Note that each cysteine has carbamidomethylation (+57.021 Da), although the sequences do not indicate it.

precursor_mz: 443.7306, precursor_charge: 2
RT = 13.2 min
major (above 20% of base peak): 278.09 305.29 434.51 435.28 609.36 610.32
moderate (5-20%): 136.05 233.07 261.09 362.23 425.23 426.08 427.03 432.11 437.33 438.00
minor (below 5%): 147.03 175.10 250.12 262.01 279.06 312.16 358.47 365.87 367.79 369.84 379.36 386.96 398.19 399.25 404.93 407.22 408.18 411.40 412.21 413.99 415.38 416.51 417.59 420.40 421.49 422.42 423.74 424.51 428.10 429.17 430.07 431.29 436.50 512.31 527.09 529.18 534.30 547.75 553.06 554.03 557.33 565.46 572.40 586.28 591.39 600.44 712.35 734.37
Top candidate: YNPSIHR
Certainty: firm, 99%
Modifications: none; Monoisotopic mass: 885.4457 Da; Bond coverage: 5 of 6; Precursor neutral mass: 885.447 Da
Fragment ions: 175.10: y1 | 312.16: y2 | 425.23: y3 | 512.31: y4 | 609.36: y5 | 305.29: y5 2+ | 278.09: b2 | 407.22: y3-H2O | 408.18: y3-NH3 | 591.39: y5-H2O | 261.09: b2-NH3 | 557.33: b5-H2O | 250.12: a2 | 434.51: precursor-H2O 2+ | 610.32: y5 isotope

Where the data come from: Recorded for this sample: run type: standard; material: synthetic tryptic peptide pool. Which instrument and fragmentation? Orbitrap Fusion ETD and CID. Fragment tolerance: 0.5 m/z. Material: synthetic peptides.